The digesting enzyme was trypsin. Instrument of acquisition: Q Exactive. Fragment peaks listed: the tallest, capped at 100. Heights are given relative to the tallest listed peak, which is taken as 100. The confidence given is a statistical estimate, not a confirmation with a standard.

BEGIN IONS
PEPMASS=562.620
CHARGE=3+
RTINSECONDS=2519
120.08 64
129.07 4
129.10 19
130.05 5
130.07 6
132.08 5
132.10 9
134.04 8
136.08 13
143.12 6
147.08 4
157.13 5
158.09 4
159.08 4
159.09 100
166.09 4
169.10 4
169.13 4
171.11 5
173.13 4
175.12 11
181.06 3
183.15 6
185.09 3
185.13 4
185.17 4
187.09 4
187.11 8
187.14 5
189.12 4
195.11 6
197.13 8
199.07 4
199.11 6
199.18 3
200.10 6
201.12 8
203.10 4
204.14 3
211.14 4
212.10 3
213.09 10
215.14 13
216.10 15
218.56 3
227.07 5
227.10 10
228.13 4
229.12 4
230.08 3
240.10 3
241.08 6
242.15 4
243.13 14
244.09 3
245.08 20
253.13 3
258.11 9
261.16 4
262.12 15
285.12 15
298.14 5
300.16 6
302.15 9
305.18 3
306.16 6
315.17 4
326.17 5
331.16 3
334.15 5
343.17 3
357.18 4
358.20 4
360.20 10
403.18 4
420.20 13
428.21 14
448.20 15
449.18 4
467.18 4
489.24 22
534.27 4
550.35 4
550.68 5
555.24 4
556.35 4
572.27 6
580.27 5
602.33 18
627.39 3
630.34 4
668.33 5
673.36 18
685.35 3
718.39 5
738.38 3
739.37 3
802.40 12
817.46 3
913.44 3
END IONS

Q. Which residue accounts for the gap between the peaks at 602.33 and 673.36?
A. gap=71.03; residue=alanine (A); residue mass=71.04

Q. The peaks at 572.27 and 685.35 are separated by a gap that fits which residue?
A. That is a gap of 113.08, so it matches leucine or isoleucine (L/I) (residue mass 113.08).

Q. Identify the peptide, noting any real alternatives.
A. TNVQELAQEAIENAR
Est. probability: 99%
Alternatives: none

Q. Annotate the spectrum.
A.
| m/z | ion |
|---|---|
| 158.09 | y(1)-17 |
| 175.12 | y(1) |
| 199.07 | b(2)-17 |
| 216.10 | b(2) |
| 298.14 | b(3)-17 |
| 315.17 | b(3) |
| 343.17 | y(3)-17 |
| 360.20 | y(3) |
| 489.24 | y(4) |
| 555.24 | b(5)-17 |
| 572.27 | b(5) |
| 602.33 | y(5) |
| 668.33 | b(6)-17 |
| 673.36 | y(6) |
| 685.35 | b(6) |
| 738.38 | b(7)-18 |
| 739.37 | b(7)-17 |
| 802.40 | y(7) |
| 913.44 | y(8)-17 |